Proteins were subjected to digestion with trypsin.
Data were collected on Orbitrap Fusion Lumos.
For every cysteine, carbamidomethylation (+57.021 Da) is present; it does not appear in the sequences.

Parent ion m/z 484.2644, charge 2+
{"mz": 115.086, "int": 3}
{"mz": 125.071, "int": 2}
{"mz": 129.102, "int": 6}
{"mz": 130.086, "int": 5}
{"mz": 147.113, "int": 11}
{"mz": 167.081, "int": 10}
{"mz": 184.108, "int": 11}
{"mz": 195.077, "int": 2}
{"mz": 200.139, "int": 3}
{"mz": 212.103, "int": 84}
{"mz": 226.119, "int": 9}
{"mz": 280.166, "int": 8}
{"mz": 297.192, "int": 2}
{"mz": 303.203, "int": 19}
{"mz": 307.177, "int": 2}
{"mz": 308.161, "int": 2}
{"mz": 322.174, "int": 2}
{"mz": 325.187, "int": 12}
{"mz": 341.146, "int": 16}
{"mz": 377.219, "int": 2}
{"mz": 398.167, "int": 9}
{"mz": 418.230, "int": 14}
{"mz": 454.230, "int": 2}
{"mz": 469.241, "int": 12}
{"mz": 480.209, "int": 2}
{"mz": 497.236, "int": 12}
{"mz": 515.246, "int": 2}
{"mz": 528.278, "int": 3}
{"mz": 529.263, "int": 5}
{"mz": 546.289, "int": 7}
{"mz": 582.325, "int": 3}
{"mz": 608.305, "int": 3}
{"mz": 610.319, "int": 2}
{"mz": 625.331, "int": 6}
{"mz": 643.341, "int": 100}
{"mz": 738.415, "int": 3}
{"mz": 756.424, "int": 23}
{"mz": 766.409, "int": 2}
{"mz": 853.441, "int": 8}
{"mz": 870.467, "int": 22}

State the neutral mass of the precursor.
966.514 Da = 2 × (m/z − 1.00728).

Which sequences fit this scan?
  PNLPQDGVK [99%]

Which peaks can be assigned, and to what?
643.341 -> y6+; 212.103 -> b2+; 756.424 -> y7+; 870.467 -> y8+; 303.203 -> y3+; 341.146 -> internal PQD; 418.230 -> y4+; 325.187 -> b3+; 497.236 -> internal PQDGV; 147.113 -> y1+; 184.108 -> a2+; 398.167 -> internal PQDG; 226.119 -> internal PQ; 853.441 -> y8-NH3+; 546.289 -> y5+; 625.331 -> y6-H2O+; 129.102 -> y1-H2O+; 130.086 -> y1-NH3+; 529.263 -> y5-NH3+; 738.415 -> y7-H2O+; 528.278 -> y5-H2O+; 322.174 -> y6++; 297.192 -> a3+; 454.230 -> internal LPQD; 195.077 -> b2-NH3+; 308.161 -> b3-NH3+; 307.177 -> b3-H2O+

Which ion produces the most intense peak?
At m/z 643.341: y6+, corresponding to the last 6 residues (PQDGVK), charge 1+.

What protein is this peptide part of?
Dihydrolipoyl dehydrogenase (Fjoh_4676, A5FAU2), residues 149 to 157.

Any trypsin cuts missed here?
None.

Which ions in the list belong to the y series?
y1, y3, y4, y5, y6, y7 and y8.